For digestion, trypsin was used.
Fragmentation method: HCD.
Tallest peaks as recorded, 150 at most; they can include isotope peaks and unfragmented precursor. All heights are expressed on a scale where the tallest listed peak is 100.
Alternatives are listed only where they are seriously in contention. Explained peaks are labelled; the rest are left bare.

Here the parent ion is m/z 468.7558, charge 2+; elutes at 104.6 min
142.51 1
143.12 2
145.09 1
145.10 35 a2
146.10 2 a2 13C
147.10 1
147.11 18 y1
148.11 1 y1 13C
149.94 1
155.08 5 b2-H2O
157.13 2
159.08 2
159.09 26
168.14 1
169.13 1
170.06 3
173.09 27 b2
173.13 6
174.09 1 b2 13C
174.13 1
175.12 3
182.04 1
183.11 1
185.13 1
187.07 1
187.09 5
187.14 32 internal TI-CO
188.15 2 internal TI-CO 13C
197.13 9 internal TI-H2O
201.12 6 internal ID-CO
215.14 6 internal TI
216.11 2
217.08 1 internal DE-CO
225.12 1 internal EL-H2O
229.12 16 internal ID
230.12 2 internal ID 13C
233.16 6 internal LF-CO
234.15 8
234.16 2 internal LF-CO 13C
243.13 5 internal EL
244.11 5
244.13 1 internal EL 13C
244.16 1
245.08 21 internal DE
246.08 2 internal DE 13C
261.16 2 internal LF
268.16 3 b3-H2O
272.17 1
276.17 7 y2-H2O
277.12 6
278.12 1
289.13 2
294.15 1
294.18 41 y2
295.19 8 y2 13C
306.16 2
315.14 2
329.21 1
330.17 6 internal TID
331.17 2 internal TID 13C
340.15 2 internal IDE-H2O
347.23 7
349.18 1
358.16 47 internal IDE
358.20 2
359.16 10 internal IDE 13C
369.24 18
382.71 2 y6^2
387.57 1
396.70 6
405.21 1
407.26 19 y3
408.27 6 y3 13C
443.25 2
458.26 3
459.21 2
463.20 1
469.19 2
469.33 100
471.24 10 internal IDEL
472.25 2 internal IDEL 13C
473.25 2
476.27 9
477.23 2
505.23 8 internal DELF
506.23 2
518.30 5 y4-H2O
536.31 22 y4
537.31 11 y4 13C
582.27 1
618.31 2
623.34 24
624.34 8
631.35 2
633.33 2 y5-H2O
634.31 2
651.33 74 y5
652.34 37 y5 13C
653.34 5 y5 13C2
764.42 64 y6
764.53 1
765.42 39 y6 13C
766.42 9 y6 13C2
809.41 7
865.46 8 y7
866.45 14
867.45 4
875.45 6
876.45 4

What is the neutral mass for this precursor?
Neutral mass = 2 × (m/z − 1.00728) = 935.497 Da.

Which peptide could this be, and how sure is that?
ATIDELFK
P(correct): 99%
Probable co-eluting peptide: AGWFELSK/2 at m/z 469.24, with y2 at 234.15; b3 at 315.14; y3 at 347.23; y4 at 476.27; y5 at 623.34; y6 at 809.41